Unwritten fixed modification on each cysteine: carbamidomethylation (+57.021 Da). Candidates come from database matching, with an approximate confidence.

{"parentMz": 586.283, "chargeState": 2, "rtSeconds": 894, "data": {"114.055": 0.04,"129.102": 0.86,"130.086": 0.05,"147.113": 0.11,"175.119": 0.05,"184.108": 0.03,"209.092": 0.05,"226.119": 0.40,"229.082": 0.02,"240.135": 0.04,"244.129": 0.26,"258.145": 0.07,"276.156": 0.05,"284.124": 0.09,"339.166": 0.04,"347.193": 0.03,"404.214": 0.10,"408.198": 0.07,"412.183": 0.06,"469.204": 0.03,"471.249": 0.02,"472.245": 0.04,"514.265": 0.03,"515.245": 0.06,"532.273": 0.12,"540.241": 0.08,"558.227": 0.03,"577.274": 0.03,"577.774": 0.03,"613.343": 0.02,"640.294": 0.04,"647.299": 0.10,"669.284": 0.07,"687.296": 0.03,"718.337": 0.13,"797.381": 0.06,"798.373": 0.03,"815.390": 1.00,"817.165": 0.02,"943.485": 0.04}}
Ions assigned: {"147.113": "y1 +K", "276.156": "y2 +E", "347.193": "y3 +A", "404.214": "y4 +G", "532.273": "y5 +Q", "647.299": "y6 +D", "718.337": "y7 +A", "815.390": "y8 +P", "408.198": "y8^2+", "943.485": "y9 +K", "472.245": "y9^2+", "114.055": "b1 +[Acetyl]-A", "229.082": "b2 +D", "640.294": "b6", "129.102": "y1-H2O", "130.086": "y1-NH3", "258.145": "y2-H2O", "514.265": "y5-H2O", "515.245": "y5-NH3", "797.381": "y8-H2O", "339.166": "b3-H2O", "577.274": "prec-H2O^2+", "577.774": "prec-NH3^2+", "244.129": "int(DK)", "284.124": "int(PAD)", "412.183": "int(PADQ)", "469.204": "int(PADQG)", "540.241": "int(PADQGA)"}
Plausible peptides:
- [Acetyl]-ADKPADQGAEK | 0.99
Share of listed intensity explained: 82%
Species: Homo sapiens
Neutral mass: 1170.551 Da

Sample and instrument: Sample: Homo sapiens. Sample details: clinical group: histologically normal; time: adult; material: natural killer cells; extract: SDS-PAGE gel protein fractionation; method: gel fractionation, LTQ Orbitrap Elite; fraction: 09. The fragmentation method was HCD.